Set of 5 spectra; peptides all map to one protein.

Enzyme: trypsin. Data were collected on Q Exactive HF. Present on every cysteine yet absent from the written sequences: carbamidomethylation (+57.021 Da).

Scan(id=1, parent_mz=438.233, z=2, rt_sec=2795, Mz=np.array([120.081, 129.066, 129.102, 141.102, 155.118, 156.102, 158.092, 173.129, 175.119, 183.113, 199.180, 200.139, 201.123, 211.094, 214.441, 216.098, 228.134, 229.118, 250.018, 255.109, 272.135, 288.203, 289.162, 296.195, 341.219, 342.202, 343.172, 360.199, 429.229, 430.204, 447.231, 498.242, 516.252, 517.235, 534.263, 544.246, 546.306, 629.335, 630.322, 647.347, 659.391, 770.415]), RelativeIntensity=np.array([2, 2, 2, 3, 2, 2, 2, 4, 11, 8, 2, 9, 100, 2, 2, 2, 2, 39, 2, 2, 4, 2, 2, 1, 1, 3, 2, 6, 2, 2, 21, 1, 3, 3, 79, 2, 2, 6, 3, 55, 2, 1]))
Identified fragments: 201.123 -> a2; 534.263 -> y5; 647.347 -> y6; 229.118 -> b2; 447.231 -> y4; 175.119 -> y1; 629.335 -> y6-18; 360.199 -> y3; 272.135 -> y2-17; 516.252 -> y5-18; 342.202 -> b3; 517.235 -> y5-17; 630.322 -> y6-17; 158.092 -> y1-17; 343.172 -> y3-17; 289.162 -> y2; 430.204 -> y4-17
Proposed peptide: N[Deamidated]LLSSANR
Confidence: very strong
Not ruled out: none in contention

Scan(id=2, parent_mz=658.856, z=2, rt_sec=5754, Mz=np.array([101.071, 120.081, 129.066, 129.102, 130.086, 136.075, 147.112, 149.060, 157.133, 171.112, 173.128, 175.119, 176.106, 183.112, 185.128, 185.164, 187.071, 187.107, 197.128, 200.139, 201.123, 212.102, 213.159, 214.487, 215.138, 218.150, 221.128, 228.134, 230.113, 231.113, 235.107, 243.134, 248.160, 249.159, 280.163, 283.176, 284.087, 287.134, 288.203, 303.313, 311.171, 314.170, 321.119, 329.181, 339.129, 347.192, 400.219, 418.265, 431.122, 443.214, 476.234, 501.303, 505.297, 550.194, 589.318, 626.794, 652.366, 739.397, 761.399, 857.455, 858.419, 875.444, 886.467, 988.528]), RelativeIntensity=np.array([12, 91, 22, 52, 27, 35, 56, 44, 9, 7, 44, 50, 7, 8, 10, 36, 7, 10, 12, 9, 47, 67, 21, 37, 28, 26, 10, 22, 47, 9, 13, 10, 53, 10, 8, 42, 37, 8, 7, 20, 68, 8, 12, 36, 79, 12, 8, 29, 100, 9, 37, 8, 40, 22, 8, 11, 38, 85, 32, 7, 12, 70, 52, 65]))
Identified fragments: 875.444 -> y8; 311.171 -> b4-18; 212.102 -> b3-18; 988.528 -> y9; 147.112 -> y1; 129.102 -> y1-18; 230.113 -> b3; 201.123 -> y2-17; 476.234 -> y4; 329.181 -> b4; 761.399 -> y7; 130.086 -> y1-17; 218.150 -> y2; 129.066 -> b2; 347.192 -> y3; 858.419 -> y8-17; 101.071 -> a2; 443.214 -> int(AIEE); 200.139 -> y2-18; 589.318 -> y5; 314.170 -> int(AIE); 287.134 -> int(NTA); 400.219 -> int(INTA)
Proposed peptide: GATVINTAIEEAK
Confidence: very strong
Not ruled out: none in contention

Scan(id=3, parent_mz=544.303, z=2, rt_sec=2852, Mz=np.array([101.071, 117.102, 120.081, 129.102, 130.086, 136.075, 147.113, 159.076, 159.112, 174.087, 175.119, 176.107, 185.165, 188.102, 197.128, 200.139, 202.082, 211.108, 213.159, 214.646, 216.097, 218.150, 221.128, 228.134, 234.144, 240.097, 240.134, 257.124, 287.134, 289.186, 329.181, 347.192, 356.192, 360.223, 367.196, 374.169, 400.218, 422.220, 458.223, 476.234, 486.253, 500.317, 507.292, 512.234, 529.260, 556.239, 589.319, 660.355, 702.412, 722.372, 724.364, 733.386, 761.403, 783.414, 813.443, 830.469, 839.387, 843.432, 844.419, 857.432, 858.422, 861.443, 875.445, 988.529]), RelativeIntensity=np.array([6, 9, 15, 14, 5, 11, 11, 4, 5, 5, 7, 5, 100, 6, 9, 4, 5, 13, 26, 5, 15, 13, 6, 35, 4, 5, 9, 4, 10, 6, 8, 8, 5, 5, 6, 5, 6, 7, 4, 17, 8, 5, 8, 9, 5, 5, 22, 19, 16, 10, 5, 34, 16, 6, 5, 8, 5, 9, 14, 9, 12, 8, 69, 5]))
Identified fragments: 185.165 -> a2; 875.445 -> y8; 228.134 -> int(IN); 213.159 -> b2; 589.319 -> y5; 660.355 -> y6; 476.234 -> y4; 761.403 -> y7; 216.097 -> int(NT); 129.102 -> y1-18; 218.150 -> y2; 858.422 -> y8-17; 147.113 -> y1; 287.134 -> int(NTA); 857.432 -> y8-18; 347.192 -> y3; 329.181 -> y3-18; 486.253 -> y9-17^2; 400.218 -> int(INTA); 188.102 -> int(NT-28); 988.529 -> y9; 130.086 -> y1-17; 200.139 -> y2-18; 458.223 -> y4-18
Proposed peptide: VINTAIEEAK
Confidence: very strong
Not ruled out: none in contention

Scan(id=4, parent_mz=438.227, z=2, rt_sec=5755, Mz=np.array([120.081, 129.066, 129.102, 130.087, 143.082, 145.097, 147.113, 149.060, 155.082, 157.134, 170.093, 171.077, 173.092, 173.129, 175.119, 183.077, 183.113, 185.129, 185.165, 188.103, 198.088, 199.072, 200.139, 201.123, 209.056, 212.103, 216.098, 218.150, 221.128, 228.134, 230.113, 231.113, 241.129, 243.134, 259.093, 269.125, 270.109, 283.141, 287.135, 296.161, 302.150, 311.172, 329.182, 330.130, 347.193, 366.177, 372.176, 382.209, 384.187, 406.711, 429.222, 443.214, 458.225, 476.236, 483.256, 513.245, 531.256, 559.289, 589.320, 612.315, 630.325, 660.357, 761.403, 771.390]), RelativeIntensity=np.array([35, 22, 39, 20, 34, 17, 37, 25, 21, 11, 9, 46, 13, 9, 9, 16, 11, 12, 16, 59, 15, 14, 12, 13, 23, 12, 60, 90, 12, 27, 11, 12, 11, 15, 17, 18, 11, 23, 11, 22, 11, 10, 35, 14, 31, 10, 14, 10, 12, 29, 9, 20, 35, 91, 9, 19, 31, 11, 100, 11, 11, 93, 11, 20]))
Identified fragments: 589.320 -> y5; 660.357 -> y6; 476.236 -> y4; 218.150 -> y2; 216.098 -> b2; 188.103 -> a2; 129.102 -> y1-18; 147.113 -> y1; 458.225 -> y4-18; 329.182 -> y3-18; 347.193 -> y3; 155.082 -> int(TA-18); 130.087 -> y1-17; 443.214 -> int(AIEE); 269.125 -> b3-18; 145.097 -> int(TA-28); 259.093 -> int(EE); 243.134 -> int(IE); 198.088 -> b2-18; 199.072 -> b2-17; 372.176 -> int(IEE); 330.130 -> int(EEA); 201.123 -> y2-17; 173.092 -> int(TA); 185.129 -> int(AI); 200.139 -> y2-18; 761.403 -> y7; 287.135 -> b3; 157.134 -> int(AI-28); 270.109 -> b3-17; 382.209 -> b4-18; 429.222 -> precursor-18^2
Proposed peptide: NTAIEEAK
Confidence: very strong
Not ruled out: none in contention

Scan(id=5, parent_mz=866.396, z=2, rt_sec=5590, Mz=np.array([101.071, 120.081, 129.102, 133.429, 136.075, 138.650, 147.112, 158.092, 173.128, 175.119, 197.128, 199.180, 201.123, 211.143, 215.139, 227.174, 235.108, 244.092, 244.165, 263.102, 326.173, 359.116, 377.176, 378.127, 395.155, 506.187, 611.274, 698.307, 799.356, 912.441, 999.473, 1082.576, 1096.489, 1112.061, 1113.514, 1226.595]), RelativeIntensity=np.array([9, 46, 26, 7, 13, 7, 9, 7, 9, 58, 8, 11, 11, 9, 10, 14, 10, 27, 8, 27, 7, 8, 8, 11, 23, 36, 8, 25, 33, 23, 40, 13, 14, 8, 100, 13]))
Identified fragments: 1113.514 -> y10; 175.119 -> y1; 120.081 -> Imm-F; 999.473 -> y9; 506.187 -> b4; 799.356 -> y7; 263.102 -> b2; 244.092 -> int(DQ); 698.307 -> y6; 912.441 -> y8; 1096.489 -> y10-17; 1226.595 -> y11; 201.123 -> int(SL); 378.127 -> b3; 235.108 -> a2; 215.139 -> int(LT); 173.128 -> int(SL-28); 101.071 -> Imm-Q; 611.274 -> y5; 359.116 -> int(DDQ); 377.176 -> y3; 197.128 -> int(LT-18); 158.092 -> y1-17
Proposed peptide: FDDQINSLTSSFSDR
Confidence: very strong
Not ruled out: none in contention

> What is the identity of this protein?
Matrilin-3 (MATN3, A0A2B4SV97).

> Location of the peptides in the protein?
FDDQINSLTSSFSDR (76-90), GATVINTAIEEAK (110-122), VINTAIEEAK (113-122), NTAIEEAK (115-122), NLLSSANR (123-130).

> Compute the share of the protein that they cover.
13%, that is 36 of 273 residues.